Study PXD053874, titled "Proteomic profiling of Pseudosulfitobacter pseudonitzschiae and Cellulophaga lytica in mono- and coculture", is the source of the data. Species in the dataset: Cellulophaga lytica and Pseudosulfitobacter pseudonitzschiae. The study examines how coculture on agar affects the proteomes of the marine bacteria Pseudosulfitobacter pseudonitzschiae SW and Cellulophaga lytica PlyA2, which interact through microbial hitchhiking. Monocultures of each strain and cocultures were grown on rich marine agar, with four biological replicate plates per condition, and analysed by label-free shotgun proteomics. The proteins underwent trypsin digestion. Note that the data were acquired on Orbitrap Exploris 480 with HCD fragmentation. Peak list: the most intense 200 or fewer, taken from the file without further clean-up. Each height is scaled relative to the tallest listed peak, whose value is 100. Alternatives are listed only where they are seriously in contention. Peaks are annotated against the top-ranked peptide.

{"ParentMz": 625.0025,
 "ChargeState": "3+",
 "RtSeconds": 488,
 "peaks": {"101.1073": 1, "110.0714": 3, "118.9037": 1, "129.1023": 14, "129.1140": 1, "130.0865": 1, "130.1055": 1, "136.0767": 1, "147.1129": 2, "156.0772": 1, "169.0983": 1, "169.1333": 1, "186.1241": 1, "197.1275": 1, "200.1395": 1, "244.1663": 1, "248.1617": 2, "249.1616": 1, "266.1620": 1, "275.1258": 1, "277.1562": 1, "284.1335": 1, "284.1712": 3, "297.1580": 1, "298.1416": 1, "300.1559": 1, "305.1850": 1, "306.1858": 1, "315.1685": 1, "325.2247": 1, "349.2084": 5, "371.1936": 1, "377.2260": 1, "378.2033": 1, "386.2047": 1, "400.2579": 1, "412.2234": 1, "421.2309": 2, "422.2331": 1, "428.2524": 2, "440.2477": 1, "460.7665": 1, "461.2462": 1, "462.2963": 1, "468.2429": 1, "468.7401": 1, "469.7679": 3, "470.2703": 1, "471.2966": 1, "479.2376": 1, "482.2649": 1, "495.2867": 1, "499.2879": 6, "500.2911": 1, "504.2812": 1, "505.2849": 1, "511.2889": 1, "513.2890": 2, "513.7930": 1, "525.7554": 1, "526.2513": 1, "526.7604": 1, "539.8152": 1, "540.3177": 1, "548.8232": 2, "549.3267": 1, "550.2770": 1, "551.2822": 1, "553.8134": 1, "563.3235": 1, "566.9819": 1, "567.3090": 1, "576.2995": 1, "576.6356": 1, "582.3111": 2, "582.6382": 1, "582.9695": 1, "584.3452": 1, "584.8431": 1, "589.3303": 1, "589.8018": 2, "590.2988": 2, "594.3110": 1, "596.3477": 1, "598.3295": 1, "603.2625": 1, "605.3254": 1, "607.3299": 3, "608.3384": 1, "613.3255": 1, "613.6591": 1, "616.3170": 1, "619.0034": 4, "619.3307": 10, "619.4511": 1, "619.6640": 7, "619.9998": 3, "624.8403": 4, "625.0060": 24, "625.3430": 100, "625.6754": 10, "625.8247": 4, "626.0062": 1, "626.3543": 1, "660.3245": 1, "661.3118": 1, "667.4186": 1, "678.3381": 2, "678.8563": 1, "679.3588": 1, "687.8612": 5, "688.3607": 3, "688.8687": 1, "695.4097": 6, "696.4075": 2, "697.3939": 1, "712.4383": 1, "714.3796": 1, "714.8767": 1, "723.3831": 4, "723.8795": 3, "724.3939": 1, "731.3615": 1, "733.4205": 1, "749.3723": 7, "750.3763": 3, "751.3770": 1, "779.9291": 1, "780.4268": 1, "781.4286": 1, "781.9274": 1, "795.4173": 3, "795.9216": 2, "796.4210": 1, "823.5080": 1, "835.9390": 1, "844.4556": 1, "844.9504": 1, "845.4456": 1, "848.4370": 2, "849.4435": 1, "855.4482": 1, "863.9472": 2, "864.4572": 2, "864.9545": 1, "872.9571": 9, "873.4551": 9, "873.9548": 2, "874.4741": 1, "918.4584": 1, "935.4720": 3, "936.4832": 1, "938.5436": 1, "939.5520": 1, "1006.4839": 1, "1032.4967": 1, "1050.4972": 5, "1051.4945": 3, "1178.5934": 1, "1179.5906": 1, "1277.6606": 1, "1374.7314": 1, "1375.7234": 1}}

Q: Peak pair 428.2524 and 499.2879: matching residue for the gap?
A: The difference is 71.0355, which corresponds to alanine (A), residue mass 71.0371.

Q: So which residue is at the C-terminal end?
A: The residue is lysine (K).

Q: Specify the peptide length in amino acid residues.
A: Number of residues: 17.

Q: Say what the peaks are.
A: 101.1073: a_1, 110.0714: immonium H, 129.1023: y_1-18, 130.0865: y_1-17, 130.1055: y_1-18 M+1, 147.1129: y_1, 169.0983: b_2-17, 169.1333: int PV-28, 186.1241: b_2, 197.1275: int PV, 266.1620: y_2-18, 275.1258: int HH, 284.1712: y_2, 297.1580: b_3-18, 298.1416: b_3-17, 300.1559: int GEI, 315.1685: b_3, 325.2247: int PVK, 371.1936: int GEIA, 386.2047: int SVAQ, 400.2579: a_4, 421.2309: y_3, 422.2331: y_3 M+1, 428.2524: b_4, 460.7665: b_9-18^2+, 468.2429: y_8^2+, 468.7401: y_8^2+ M+1, 469.7679: b_9^2+, 470.2703: b_9^2+ M+1, 471.2966: a_5, 482.2649: b_5-17, 499.2879: b_5, 500.2911: b_5 M+1, 504.2812: b_10-18^2+, 513.2890: b_10^2+, 513.7930: b_10^2+ M+1, 525.7554: y_9^2+, 550.2770: y_4, 551.2822: y_4 M+1, 553.8134: b_11-18^2+, 582.3111: y_16^3+, 589.3303: b_12-18^2+, 589.8018: y_10^2+, 590.2988: y_10^2+ M+1, 596.3477: b_6, 598.3295: b_12^2+, 619.0034: precursor-18^3+, 619.3307: precursor-17^3+, 619.6640: precursor-17^3+ M+1, 619.9998: precursor-17^3+ M+2, 625.0060: precursor^3+, 626.3543: int PVKDSV, 660.3245: y_5-18, 661.3118: y_5-17, 667.4186: a_7, 678.3381: y_5, 678.8563: y_12-18^2+, 679.3588: y_12-17^2+, 687.8612: y_12^2+, 688.3607: y_12^2+ M+1, 688.8687: y_12^2+ M+2, 695.4097: b_7, 696.4075: b_7 M+1, 714.3796: y_13-18^2+, 714.8767: y_13-17^2+, 723.3831: y_13^2+, 723.8795: y_13^2+ M+1, 731.3615: y_6-18, 749.3723: y_6, 750.3763: y_6 M+1, 751.3770: y_6 M+2, 779.9291: y_14^2+, 780.4268: y_14^2+ M+1, 795.4173: b_15^2+, 795.9216: b_15^2+ M+1, 796.4210: b_15^2+ M+2, 823.5080: b_8, 835.9390: y_15-17^2+, 844.4556: y_15^2+, 844.9504: y_15^2+ M+1, 845.4456: y_15^2+ M+2, 848.4370: y_7, 849.4435: y_7 M+1, 855.4482: b_16-17^2+, 863.9472: b_16^2+, 872.9571: y_16^2+, 873.4551: y_16^2+ M+1, 873.9548: y_16^2+ M+2, 918.4584: y_8-17, 935.4720: y_8, 936.4832: y_8 M+1, 938.5436: b_9, 939.5520: b_9 M+1, 1032.4967: y_9-18, 1050.4972: y_9, 1051.4945: y_9 M+1, 1178.5934: y_10, 1179.5906: y_10 M+1, 1277.6606: y_11, 1374.7314: y_12, 1375.7234: y_12 M+1

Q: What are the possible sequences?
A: KGEIAPVKDSVAQEHHK
Chance of being right: 99%
Lower-ranked matches: none close